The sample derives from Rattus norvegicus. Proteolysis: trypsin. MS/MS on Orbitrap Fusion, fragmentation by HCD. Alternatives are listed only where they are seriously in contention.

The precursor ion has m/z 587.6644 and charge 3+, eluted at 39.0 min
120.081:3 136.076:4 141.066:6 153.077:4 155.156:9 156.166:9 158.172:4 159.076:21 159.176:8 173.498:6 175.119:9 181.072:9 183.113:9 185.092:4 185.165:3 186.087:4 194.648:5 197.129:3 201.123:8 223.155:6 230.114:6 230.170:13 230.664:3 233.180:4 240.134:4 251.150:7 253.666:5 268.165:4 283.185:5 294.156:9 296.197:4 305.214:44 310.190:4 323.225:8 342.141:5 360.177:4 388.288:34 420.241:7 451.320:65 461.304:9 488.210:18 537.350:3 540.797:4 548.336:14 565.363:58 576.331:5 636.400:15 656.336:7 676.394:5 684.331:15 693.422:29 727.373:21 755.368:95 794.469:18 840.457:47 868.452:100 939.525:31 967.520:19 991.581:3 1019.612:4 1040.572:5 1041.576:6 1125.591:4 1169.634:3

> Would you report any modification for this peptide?
Yes, the peptide has acetylation on the N-terminus and a TMTpro tag on K14.

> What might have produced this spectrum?
[Acetyl]-SSDRPVALVTGANK[TMTpro] - very high, 99%

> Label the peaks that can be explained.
[(141.066, "internal TG-H2O"), (159.076, "internal TG"), (183.113, "internal VT-H2O"), (186.087, "internal AN"), (197.129, "internal PV"), (201.123, "internal VT"), (230.114, "internal TGA"), (268.165, "internal PVA"), (283.185, "y2²⁺"), (305.214, "intact tag"), (310.190, "y3-NH3²⁺"), (451.320, "y1"), (488.210, "b4"), (548.336, "y2-NH3"), (565.363, "y2"), (636.400, "y3"), (656.336, "a6"), (676.394, "y4-NH3"), (684.331, "b6"), (693.422, "y4"), (727.373, "a7"), (755.368, "b7"), (794.469, "y5"), (840.457, "a8"), (868.452, "b8"), (939.525, "a9"), (967.520, "b9"), (1125.591, "b11")]